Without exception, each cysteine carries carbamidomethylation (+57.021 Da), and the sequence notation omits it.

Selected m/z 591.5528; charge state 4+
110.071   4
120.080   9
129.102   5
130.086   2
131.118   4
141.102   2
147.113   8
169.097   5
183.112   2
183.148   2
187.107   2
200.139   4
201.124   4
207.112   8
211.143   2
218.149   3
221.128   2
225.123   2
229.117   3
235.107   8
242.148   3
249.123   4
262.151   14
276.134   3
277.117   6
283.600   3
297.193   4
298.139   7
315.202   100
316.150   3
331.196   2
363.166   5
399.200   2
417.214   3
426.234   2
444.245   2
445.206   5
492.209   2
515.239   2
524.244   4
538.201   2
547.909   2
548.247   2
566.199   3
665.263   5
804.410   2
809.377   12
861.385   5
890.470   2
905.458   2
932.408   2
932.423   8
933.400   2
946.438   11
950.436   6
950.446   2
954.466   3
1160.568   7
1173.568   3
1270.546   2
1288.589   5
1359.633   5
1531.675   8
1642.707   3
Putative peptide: HCMHVLTAPLLANTTEDKPSK - 90%
Modifications: only the fixed ones | Calculated mass: 2362.1773 Da | Mass error: +2.0 ppm | Explained intensity: 20% | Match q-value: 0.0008
Peak labels:
110.071   4 = imm. H
120.080   9 = n/a
129.102   5 = y1-18
130.086   2 = y1-17
131.118   4 = n/a
141.102   2 = n/a
147.113   8 = y1
169.097   5 = n/a
183.112   2 = n/a
183.148   2 = n/a
187.107   2 = n/a
200.139   4 = n/a
201.124   4 = n/a
207.112   8 = n/a
211.143   2 = n/a
218.149   3 = n/a
221.128   2 = n/a
225.123   2 = n/a
229.117   3 = n/a
235.107   8 = n/a
242.148   3 = n/a
249.123   4 = n/a
262.151   14 = n/a
276.134   3 = n/a
277.117   6 = n/a
283.600   3 = b4^2
297.193   4 = n/a
298.139   7 = n/a
315.202   100 = n/a
316.150   3 = n/a
331.196   2 = y3
363.166   5 = n/a
399.200   2 = n/a
417.214   3 = n/a
426.234   2 = n/a
444.245   2 = n/a
445.206   5 = n/a
492.209   2 = n/a
515.239   2 = b9-18^2
524.244   4 = b9^2
538.201   2 = a4
547.909   2 = n/a
548.247   2 = n/a
566.199   3 = b4
665.263   5 = b5
804.410   2 = y7
809.377   12 = n/a
861.385   5 = b7-18
890.470   2 = n/a
905.458   2 = y8
932.408   2 = n/a
932.423   8 = b8-18
933.400   2 = n/a
946.438   11 = n/a
950.436   6 = b8
950.446   2 = n/a
954.466   3 = n/a
1160.568   7 = b10
1173.568   3 = n/a
1270.546   2 = n/a
1288.589   5 = n/a
1359.633   5 = n/a
1531.675   8 = n/a
1642.707   3 = n/a

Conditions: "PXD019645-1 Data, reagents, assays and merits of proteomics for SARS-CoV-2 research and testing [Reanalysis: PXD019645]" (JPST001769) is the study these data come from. The protein sample was treated with trypsin for digestion. The instrument used was Orbitrap Fusion Lumos.